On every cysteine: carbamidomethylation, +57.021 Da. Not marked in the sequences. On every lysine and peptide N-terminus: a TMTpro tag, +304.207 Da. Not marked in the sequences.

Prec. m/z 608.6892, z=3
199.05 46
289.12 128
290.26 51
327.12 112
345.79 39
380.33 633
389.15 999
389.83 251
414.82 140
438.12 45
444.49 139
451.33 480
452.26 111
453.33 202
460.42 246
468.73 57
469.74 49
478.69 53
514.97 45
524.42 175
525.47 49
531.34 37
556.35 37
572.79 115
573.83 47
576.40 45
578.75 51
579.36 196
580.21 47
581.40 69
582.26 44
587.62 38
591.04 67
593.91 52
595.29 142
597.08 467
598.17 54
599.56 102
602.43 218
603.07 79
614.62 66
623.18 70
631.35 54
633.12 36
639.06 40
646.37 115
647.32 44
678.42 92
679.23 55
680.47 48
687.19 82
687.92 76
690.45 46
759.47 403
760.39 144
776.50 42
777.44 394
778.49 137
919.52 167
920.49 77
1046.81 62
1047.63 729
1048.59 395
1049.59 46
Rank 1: LIDLCQPTQK
Probability: 99%
Lower-ranked matches: -
Mods: only the fixed ones
Elemental formula: C68[13C]14H140N16[15N]4O23S
Calculated monoisotopic mass: 1823.0472 Da
Explained intensity: 64%
Taxon: Homo sapiens
Order not fixed by the main ion series: L1-I2
Ion assignments: 451.33 [y1], 579.36 [y2], 777.44 [y4], 389.15 [y4²⁺], 453.33 [y5²⁺], 531.34 [b2], 646.37 [b3], 759.47 [b4], 380.33 [b4²⁺], 919.52 [b5], 460.42 [b5²⁺], 1047.63 [b6], 572.79 [b7²⁺], 687.19 [b9²⁺], 444.49 [y5-H2O²⁺], 678.42 [b9-H2O²⁺], 524.42 [b6²⁺ or y6-H2O²⁺], 452.26 [y1+i], 580.21 [y2+i], 778.49 [y4+i], 920.49 [b5+i], 1048.59 [b6+i]

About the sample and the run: Sample origin: Homo sapiens. Sample conditions: strain: HEK293A; material: cells; extract: streptavidin pulldown of biotinylated proteins; multiplexed conditions: Galphaq(Q209L)-TurboID, Galphaq(wild type)-TurboID, TurboID-CaaX control. Proteins were cut into peptides with trypsin. Peptides were fragmented with CID and the spectra were recorded on Orbitrap Fusion. Fragment m/z values are accurate only to about 0.5.